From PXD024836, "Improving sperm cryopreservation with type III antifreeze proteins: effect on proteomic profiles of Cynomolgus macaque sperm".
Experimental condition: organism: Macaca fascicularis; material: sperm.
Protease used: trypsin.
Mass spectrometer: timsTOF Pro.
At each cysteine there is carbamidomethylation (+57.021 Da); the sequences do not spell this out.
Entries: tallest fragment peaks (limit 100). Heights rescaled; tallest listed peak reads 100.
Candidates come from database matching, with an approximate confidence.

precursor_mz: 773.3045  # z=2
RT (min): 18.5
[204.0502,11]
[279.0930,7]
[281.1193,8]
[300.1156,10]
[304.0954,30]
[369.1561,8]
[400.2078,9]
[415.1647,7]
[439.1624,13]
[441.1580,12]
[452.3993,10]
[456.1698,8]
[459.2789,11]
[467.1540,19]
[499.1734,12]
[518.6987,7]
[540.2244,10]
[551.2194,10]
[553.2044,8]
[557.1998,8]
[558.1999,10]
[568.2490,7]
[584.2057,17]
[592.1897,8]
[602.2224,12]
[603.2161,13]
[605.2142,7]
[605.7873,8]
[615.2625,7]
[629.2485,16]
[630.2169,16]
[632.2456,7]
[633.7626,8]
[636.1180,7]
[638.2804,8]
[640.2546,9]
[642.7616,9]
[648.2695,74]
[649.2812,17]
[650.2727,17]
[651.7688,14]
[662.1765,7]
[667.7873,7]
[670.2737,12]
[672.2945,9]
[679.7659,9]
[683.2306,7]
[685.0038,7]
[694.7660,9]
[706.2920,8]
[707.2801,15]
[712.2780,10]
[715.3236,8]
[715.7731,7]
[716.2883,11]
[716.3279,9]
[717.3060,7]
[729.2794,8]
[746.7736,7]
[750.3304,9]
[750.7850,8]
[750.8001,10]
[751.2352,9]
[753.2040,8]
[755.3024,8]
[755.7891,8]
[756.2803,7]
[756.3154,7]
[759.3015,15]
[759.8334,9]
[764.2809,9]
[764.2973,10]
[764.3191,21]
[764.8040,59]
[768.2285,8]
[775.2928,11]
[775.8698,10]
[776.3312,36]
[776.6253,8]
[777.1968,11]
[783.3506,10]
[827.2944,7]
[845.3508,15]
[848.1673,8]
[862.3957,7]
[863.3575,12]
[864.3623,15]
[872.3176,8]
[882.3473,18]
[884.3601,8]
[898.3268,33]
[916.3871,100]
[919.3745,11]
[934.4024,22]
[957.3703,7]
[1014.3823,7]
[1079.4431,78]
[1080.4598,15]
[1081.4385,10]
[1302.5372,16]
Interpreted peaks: 551.22 y4, 648.27 y5, 776.33 y7, 845.35 y8, 916.39 y9, 1079.44 y10, 540.22 y10++, 304.10 b3, 467.15 b4, 630.22 b5, 827.29 b8, 898.33 b9, 759.30 y7-NH3, 670.27 y12-H2O++, 439.16 a4, 602.22 a5, 764.30 p-H2O++
ID: GMDYYAS[-18.0106]GAPCTDR [fairly confident, 90%]
Modified residues: dehydration on S7
Elemental formula: C64H92N18O23S2
Bond coverage: 8 of 13
Measured neutral mass: 1544.594 Da
Order not fixed by the main ion series: G1-D3, C11-R14